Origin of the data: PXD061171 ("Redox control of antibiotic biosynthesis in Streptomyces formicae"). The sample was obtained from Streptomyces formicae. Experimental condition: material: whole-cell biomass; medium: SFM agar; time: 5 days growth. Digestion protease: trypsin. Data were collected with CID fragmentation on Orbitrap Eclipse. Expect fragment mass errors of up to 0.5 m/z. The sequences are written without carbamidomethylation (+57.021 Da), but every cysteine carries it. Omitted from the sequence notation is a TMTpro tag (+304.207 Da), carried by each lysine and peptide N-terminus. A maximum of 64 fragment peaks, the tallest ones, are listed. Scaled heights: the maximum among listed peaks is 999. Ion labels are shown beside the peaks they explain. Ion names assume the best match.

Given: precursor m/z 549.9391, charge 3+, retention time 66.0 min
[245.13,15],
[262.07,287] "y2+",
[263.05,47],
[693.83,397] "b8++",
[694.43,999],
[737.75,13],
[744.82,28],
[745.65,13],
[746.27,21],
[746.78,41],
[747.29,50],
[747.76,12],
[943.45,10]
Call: GRPWYCFDSR
Probability: 0.90
PTMs: only the fixed ones
Formula: C68[13C]7H107N19[15N]2O19S
Monoisotopic mass: 1646.7948 Da
Explained intensity: 35%
Bond coverage: 1 of 9
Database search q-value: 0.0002
Measured neutral mass: 1646.795 Da